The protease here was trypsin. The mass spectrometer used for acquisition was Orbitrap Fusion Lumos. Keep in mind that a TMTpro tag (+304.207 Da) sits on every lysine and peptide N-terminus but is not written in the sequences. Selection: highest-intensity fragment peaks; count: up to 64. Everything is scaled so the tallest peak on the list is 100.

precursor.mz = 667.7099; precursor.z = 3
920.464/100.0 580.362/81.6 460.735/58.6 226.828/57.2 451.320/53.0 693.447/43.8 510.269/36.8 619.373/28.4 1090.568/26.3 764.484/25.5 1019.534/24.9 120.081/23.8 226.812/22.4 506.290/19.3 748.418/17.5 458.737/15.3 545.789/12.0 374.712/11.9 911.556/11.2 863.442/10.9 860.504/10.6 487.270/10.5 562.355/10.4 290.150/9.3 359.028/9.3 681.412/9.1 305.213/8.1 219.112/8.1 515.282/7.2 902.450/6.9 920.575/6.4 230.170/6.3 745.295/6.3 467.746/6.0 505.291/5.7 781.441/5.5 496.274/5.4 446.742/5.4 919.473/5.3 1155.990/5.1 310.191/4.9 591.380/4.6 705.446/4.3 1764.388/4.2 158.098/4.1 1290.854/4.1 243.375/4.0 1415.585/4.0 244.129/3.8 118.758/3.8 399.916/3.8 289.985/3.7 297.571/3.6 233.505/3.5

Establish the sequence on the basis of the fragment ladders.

The precursor is at m/z 667.7099, its charge is 3+, and its neutral mass is 2000.108 Da.

Here is the y series, read from the C-terminus and starting from water plus a proton (19.018):
y1 451.320: +432.302 = K(+304.21)
y2 580.362: +129.042 = E
y3 693.447: +113.085 = L/I
y4 764.484: +71.037 = A
y5 911.556: +147.072 = F
From: last y ion; to: whole peptide (MH+); difference: 1089.56 = a gap, left open

b ladder, read from the N-terminal end, beginning with a proton (1.007):
b2 506.290: +505.283 = perhaps N + S, after taking off the terminal +304.21 (order unknown)
b3 619.373: +113.083 = L/I
b4 748.418: +129.045 = E
b5 863.442: +115.024 = D
b6 920.464: +57.022 = G
b7 1019.534: +99.070 = V
b8 1090.568: +71.034 = A

Result: <505.283>LEDGVAFALEK, incomplete where a mass is shown. L is written for L/I.

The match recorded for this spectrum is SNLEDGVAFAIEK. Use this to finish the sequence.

- (+304.21)-SN: calculated 505.282, observed 505.283
The peptide's calculated mass is 2000.108 Da.

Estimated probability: 0.99
Peaks accounted for:
m/z 920.46: b6
m/z 580.36: y2
m/z 451.32: y1
m/z 693.45: y3
m/z 619.37: b3
m/z 1090.57: b8
m/z 764.48: y4
m/z 1019.53: b7
m/z 120.08: imm(F)
m/z 506.29: b2
m/z 748.42: b4
m/z 911.56: y5
m/z 863.44: b5
m/z 562.36: y2-H2O
m/z 290.15: int(AFA)
m/z 305.21: intact tag
m/z 219.11: int(AF)
m/z 902.45: b6-H2O
m/z 591.38: a3